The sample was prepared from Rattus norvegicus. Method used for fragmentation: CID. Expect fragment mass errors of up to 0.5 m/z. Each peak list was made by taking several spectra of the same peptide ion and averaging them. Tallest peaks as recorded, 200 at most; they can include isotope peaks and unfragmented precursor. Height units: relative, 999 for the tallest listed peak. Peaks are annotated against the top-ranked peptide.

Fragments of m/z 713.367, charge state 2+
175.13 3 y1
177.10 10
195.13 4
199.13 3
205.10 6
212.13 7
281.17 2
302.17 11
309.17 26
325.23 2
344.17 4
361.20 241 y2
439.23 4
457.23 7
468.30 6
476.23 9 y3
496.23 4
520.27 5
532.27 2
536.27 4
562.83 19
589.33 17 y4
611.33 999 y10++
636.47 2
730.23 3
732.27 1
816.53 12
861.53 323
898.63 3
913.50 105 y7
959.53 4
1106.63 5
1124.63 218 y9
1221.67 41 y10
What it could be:
1. GFPPNPNILDWR	99%
Modifications: none; Formula: C67H96N18O17; Cleavages seen: 7 of 11; Protein's organism: Rattus norvegicus; Residues the ladder does not order: G1-F2, P4-N5, P6-I8